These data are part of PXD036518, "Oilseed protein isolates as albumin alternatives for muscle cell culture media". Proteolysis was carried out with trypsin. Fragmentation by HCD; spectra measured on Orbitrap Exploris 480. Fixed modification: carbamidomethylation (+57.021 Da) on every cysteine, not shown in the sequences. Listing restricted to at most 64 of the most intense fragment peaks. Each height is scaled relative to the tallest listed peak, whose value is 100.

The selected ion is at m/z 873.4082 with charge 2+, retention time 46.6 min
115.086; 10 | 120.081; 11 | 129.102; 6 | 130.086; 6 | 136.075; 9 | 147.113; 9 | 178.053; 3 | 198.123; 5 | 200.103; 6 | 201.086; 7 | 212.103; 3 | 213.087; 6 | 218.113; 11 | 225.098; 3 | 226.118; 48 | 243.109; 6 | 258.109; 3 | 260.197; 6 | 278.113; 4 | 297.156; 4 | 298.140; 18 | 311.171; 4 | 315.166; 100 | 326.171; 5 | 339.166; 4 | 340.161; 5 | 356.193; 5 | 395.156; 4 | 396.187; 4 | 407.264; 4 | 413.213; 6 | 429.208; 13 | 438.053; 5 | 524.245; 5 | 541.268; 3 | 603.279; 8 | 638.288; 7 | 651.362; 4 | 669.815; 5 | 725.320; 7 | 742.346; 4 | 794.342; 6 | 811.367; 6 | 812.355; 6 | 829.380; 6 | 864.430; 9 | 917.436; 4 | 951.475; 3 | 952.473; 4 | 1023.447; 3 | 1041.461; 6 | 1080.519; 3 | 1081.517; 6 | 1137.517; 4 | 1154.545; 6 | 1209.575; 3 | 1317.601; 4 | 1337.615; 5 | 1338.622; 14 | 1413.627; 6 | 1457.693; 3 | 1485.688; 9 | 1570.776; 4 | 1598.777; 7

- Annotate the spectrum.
  136.075 imm. Y; 198.123 int(PQ-CO); 200.103 y2-H2O; 201.086 y2-NH3; 212.103 int(NP); 213.087 int(PD); 218.113 y2; 225.098 b2-H2O; 226.118 int(PQ); 243.109 b2; 278.113 int(YN); 297.156 y3-H2O; 298.140 y3-NH3; 315.166 y3; 326.171 int(PDI); 339.166 b3-NH3; 340.161 int(NPQ); 356.193 b3; 396.187 b4-NH3; 413.213 b4; 429.208 y4; 524.245 b5-NH3; 541.268 b5; 603.279 int(PDIYN); 638.288 b6-NH3; 725.320 b7-NH3; 742.346 b7; 811.367 b8-H2O; 812.355 b8-NH3; 829.380 b8; 917.436 y8; 1023.447 b10-H2O; 1041.461 b10; 1137.517 b11-NH3; 1154.545 b11; 1317.601 b12; 1413.627 b13-H2O; 1485.688 y14-H2O

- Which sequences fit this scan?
  QNIGQNSSPDIYNPQA
Chance of being right: 99%